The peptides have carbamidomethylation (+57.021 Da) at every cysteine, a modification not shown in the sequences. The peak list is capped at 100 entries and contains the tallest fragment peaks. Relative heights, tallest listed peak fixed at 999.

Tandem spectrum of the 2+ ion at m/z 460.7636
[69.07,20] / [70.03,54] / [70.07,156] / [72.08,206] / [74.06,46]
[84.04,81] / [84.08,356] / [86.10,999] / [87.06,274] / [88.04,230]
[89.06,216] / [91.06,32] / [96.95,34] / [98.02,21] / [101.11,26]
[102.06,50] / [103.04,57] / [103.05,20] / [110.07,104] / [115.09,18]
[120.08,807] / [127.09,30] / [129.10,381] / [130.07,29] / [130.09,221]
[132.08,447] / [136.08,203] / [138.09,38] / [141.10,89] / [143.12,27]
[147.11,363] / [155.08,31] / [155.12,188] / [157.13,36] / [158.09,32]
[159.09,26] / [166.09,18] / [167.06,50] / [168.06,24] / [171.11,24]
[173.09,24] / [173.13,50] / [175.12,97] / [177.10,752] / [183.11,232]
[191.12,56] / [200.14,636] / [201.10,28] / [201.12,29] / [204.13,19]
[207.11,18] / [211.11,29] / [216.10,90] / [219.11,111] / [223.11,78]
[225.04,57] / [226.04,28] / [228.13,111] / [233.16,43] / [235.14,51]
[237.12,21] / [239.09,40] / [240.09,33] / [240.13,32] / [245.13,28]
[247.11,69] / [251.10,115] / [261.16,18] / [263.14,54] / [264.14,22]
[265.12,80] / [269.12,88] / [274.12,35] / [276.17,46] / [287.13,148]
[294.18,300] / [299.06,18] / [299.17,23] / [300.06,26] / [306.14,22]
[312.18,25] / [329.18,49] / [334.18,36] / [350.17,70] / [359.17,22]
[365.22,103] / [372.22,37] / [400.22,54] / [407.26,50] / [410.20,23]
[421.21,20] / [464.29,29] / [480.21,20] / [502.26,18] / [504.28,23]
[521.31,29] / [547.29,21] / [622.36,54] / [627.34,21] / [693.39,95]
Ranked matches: {"NLATNLFK": "almost certain"}
Calculated mass: 919.5127 Da
Precursor mass error: -0.1 ppm
Intensity explained: 50%
Backbone bonds with an ion: 6 of 7
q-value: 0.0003
Interpreted peaks:
mz,ion
74.06,immonium T
84.08,immonium K-NH3
86.10,immonium L/I
87.06,a1+
101.11,immonium K
120.08,immonium F
129.10,y1-H2O+
130.09,y1-NH3+
147.11,y1+
200.14,a2+
211.11,b2-NH3+
228.13,b2+
261.16,y4++
269.12,internal ATN-H2O
276.17,y2-H2O+
287.13,internal ATN
294.18,y2+
299.17,b3+
329.18,internal TNL
372.22,a4+
400.22,b4+
407.26,y3+
504.28,y4-NH3+
521.31,y4+
622.36,y5+
627.34,b6+
693.39,y6+

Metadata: Proteins were subjected to digestion with trypsin. The peptide ions were fragmented by HCD.